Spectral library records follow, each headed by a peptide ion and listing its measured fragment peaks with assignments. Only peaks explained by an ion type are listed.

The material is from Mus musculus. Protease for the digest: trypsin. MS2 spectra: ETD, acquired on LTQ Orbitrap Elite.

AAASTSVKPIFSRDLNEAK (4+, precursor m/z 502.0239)
159.101 61 c2-H
202.132 40 z2
331.174 47 z3
415.219 26 z7^2
419.226 95 c5
445.217 38 z4
458.736 33 z8^2
532.270 26 z9^2
558.301 40 z5
605.326 98 c7
673.329 73 z6
701.385 100 z12^2
724.897 46 c14^2
781.433 32 c15^2
794.436 96 z14^2
838.470 51 c16^2
902.990 42 c17^2
903.486 52 c17^2 iso1
938.499 33 c18^2
943.566 20 c10
1090.625 30 c11
1177.663 25 c12
1402.770 34 z12+H
1588.871 24 z14+H
Conf.: almost certain, 99%

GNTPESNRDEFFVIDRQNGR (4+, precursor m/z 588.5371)
159.101 77 z1
175.119 17 y1
330.166 74 z3
458.226 23 z4
544.790 36 z9^2
603.276 43 c6
615.332 15 z5+H
618.325 38 z10^2
618.826 40 z10^2 iso1
682.845 25 z11^2
717.317 29 c7
729.354 16 z6
730.361 19 z6+H
740.363 70 z12^2
740.862 78 z12^2 iso1
812.396 17 c14^2
818.414 30 z13^2
873.422 100 c8
875.430 54 z14^2
947.958 24 c16^2
988.449 21 c9
1011.992 55 c17^2
1089.585 19 z9+H
1097.521 85 c19^2
1117.488 46 c10
1236.655 18 z10+H
1264.556 31 c11
1480.717 32 z12+H
Conf.: almost certain, 99%